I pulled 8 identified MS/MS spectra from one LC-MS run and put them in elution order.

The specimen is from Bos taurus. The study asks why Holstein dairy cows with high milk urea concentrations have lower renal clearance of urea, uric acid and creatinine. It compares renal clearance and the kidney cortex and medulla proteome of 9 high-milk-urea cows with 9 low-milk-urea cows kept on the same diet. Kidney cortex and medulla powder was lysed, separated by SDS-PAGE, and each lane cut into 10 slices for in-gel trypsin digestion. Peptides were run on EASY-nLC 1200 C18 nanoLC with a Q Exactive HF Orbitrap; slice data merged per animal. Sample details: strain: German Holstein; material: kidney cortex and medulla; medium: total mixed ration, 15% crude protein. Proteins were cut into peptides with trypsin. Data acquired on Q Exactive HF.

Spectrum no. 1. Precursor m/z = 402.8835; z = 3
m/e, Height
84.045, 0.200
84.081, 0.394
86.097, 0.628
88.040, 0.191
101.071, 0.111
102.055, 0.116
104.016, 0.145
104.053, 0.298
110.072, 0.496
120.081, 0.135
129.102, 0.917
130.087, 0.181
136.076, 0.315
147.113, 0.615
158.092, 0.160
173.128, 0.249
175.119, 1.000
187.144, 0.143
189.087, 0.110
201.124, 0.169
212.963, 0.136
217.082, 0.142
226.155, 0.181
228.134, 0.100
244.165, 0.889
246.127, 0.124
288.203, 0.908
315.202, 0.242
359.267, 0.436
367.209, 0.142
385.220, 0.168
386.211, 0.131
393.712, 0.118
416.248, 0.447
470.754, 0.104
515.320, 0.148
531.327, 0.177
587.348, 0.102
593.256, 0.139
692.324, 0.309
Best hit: VKGEYDVTAPK (prob. 99%)
Calculated monoisotopic mass: 1205.6292 Da
Mass error: -0.4 ppm
Precursor neutral mass: 1205.629 Da
Identified fragments:
immonium E-H2O: 84.045
immonium K-NH3: 84.081
immonium D: 88.040
immonium E: 102.055
y1-H2O: 129.102
y1-NH3: 130.087
immonium Y: 136.076
y1: 147.113
y2-H2O: 226.155
y2: 244.165
y3: 315.202
y4: 416.248
y5: 515.320
b6: 692.324

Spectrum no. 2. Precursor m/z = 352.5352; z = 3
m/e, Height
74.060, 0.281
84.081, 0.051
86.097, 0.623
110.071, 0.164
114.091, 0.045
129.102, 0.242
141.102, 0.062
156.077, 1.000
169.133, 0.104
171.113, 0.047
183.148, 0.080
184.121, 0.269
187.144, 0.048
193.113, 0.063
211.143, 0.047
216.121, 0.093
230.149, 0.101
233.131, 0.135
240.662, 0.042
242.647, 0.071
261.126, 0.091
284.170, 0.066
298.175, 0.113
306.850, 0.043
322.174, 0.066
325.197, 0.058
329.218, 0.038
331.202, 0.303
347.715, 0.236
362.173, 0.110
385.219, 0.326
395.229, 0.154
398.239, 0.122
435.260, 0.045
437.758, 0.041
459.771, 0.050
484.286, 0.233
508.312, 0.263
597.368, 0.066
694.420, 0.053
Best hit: M[+15.9949]ITPLVTKH (prob. 99%)
Calculated monoisotopic mass: 1054.5845 Da
Mass error: -0.7 ppm
Precursor neutral mass: 1054.584 Da
Identified fragments:
immonium T: 74.060
immonium K-NH3: 84.081
immonium L/I: 86.097
immonium H: 110.071
y1: 156.077
int PL-CO: 183.148
y3^2: 193.113
int PL: 211.143
int TK: 230.149
a2: 233.131
y4^2: 242.647
b2: 261.126
y2: 284.170
b3-CH4SO: 298.175
int VTK: 329.218
precursor-CH4SO^3: 331.202
y6^2: 347.715
b3: 362.173
y3: 385.219
b4-CH4SO: 395.229
y7^2: 398.239
y4: 484.286
b5-CH4SO: 508.312
y5: 597.368
y6: 694.420

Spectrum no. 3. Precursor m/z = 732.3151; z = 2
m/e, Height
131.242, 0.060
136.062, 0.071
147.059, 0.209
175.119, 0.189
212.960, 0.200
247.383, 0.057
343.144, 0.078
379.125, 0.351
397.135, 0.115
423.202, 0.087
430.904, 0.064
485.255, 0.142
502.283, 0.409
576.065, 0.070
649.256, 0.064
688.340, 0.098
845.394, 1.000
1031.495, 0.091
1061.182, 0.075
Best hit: EEC[+71.0371]SVPVC[+71.0371]GQDR (prob. 90%)
Calculated monoisotopic mass: 1462.6181 Da
Mass error: -1.7 ppm
Precursor neutral mass: 1462.616 Da
Identified fragments:
y1: 175.119
y7^2: 423.202
y7: 845.394
y9: 1031.495

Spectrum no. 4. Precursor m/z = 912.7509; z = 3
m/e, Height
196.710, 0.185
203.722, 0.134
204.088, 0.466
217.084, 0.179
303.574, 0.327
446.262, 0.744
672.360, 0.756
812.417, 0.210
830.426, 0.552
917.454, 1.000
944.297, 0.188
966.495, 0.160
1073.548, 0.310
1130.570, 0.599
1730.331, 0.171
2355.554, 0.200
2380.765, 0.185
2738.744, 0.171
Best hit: TDLSQGDDAADTTSEVGGVSGTPEPTTK (prob. 90%)
Calculated monoisotopic mass: 2735.2257 Da
Mass error: +1.9 ppm
Precursor neutral mass: 2735.231 Da
Identified fragments:
b2: 217.084
y4: 446.262
y6: 672.360
y8-H2O: 812.417
y8: 830.426
y9: 917.454
y11: 1073.548
y12: 1130.570

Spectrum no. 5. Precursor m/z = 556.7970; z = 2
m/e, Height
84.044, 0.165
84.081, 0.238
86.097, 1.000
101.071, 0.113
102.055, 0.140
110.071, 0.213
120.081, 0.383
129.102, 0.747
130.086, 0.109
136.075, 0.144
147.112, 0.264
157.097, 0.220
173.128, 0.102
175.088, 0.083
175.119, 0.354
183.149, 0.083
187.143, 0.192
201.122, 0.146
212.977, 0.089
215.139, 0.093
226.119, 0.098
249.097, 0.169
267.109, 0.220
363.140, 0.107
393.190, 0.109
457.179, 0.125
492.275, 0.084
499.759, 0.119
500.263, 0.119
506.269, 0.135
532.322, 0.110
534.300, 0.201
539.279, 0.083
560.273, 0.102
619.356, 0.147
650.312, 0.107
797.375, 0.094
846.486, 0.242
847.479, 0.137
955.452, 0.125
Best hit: EHNLLLSMR (prob. 99%)
Calculated monoisotopic mass: 1111.5808 Da
Mass error: -1.2 ppm
Precursor neutral mass: 1111.579 Da
Identified fragments:
immonium E-H2O: 84.044
immonium L/I: 86.097
a1: 102.055
immonium H: 110.071
y1: 175.119
b2-H2O: 249.097
b2: 267.109
b3-H2O: 363.140
y3: 393.190
y8^2: 492.275
y4: 506.269
y5: 619.356
y7: 846.486

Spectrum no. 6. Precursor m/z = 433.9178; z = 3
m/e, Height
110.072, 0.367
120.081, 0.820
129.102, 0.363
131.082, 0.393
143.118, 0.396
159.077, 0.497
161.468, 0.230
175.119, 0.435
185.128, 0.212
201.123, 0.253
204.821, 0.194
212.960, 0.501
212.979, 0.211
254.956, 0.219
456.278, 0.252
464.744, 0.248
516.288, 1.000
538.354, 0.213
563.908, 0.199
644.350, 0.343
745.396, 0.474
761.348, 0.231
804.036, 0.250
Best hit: SALALVTGAGGGIGR (prob. 90%)
Calculated monoisotopic mass: 1298.7306 Da
Mass error: +0.7 ppm
Precursor neutral mass: 1298.732 Da
Identified fragments:
a2: 131.082
b2: 159.077
y1: 175.119
int AL: 185.128
int VT: 201.123
b5: 456.278
y6: 516.288
y8: 644.350
y9: 745.396

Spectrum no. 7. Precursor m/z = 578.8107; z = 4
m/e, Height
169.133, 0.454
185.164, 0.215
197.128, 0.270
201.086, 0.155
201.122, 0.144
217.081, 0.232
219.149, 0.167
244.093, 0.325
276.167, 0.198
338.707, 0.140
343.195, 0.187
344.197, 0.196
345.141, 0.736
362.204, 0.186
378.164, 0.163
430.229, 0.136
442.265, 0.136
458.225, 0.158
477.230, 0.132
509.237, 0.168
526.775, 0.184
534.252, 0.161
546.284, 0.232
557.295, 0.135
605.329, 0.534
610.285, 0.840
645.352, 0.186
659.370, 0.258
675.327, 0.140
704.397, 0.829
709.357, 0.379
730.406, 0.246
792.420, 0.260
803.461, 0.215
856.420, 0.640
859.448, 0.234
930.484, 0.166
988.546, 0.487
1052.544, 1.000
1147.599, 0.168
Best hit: VKDVYVVTDQIPVFVTM[+15.9949]SQK (prob. 99%)
Calculated monoisotopic mass: 2311.2134 Da
Mass error: +0.1 ppm
Precursor neutral mass: 2311.214 Da
Identified fragments:
int PV-CO: 169.133
int PV: 197.128
int VT: 201.122
int TD: 217.081
int DQ: 244.093
b3: 343.195
y3-H2O: 344.197
int TDQ: 345.141
y3: 362.204
int DVY: 378.164
b4: 442.265
int TDQI: 458.225
int DVYV: 477.230
y4: 509.237
y9^2: 526.775
y5-CH4SO: 546.284
b5: 605.329
y5: 610.285
y6-CH4SO: 645.352
b6: 704.397
y6: 709.357
y7-CH4SO: 792.420
b7: 803.461
y7: 856.420
y9-CH4SO: 988.546
y9: 1052.544
b10: 1147.599
Probably co-isolated: IVTDYTLAEAEAALQK (3+, m/z 579.31): y6 659.370, y7 730.406, y8 859.448, y9 930.484

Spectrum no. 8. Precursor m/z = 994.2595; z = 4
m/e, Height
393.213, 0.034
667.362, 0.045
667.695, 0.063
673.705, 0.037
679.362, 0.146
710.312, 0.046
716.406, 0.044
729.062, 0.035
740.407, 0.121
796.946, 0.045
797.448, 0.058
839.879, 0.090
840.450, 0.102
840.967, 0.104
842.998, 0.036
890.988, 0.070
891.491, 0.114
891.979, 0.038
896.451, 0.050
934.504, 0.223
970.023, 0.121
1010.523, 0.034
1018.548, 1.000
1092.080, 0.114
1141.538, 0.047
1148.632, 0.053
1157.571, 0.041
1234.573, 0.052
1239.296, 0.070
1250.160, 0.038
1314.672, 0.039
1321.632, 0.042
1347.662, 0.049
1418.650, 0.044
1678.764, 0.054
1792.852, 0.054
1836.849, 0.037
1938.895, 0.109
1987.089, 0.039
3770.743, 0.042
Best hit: LFDQFFGEHLLESDLFPASTSLSPFYLRPPSFLR (prob. 90%)
Calculated monoisotopic mass: 3973.0091 Da
Mass error: -0.0 ppm
Precursor neutral mass: 3973.009 Da
Identified fragments:
y18^3: 679.362
y6: 716.406
y12^2: 740.407
y13^2: 796.946
y13^2+i: 797.448
b14^2: 839.879
y14^2: 840.450
y15^2: 890.988
y15^2+i: 891.491
y16^2: 934.504
y17^2: 970.023
y18^2: 1018.548
y19^2: 1092.080
y20^2: 1148.632
y30^3: 1157.571
b10: 1234.573
b11: 1347.662
b14: 1678.764
b16: 1938.895